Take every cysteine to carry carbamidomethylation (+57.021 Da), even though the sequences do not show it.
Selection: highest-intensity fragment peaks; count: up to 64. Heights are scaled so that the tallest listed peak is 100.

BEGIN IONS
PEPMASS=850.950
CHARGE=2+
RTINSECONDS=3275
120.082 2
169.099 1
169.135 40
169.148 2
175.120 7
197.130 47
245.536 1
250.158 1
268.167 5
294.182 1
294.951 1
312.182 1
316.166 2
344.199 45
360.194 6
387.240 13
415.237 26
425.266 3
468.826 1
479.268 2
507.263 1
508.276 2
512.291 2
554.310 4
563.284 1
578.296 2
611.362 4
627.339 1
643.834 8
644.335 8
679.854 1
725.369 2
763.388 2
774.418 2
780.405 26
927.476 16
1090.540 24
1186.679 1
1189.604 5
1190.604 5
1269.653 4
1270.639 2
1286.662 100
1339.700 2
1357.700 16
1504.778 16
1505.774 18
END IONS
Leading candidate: PVFAPVYFPEELHR, probability 0.99
Mods: none | Molecular formula: C83H117N19O20 | Theoretical neutral mass: 1699.8722 Da | Bond coverage: 11 of 13 | Source protein: Heme oxygenase 1 (HMOX1, P09601) | Position in protein: 72-85 | Taxon: Homo sapiens | Precursor neutral mass: 1699.885 Da | Order not fixed by the main ion series: P1-V2, P9-E10
Peak assignments: y1 +R = 175.120; y2 +H = 312.182; y3 +L = 425.266; y4 +E = 554.310; y6 +PE = 780.405; y7 +F = 927.476; y8 +Y = 1090.540; y9 +V = 1189.604; y10 +P = 1286.662; y10^2 = 643.834; y11 +A = 1357.700; y12 +F = 1504.778; b2 +PV = 197.130; b3 +F = 344.199; b4 +A = 415.237; b5 +P = 512.291; b6 +V = 611.362; b7 +Y = 774.418; y11-H2O = 1339.700; a2 = 169.135; a4 = 387.240; AP internal = 169.099; APV internal = 268.167; FAP internal = 316.166; PVY internal = 360.194; PVYF internal = 507.263; imm F = 120.082; y10^2 isotope = 644.335; y9 isotope = 1190.604; y12 isotope = 1505.774

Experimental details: Taxon: Homo sapiens. Fragmentation | HCD.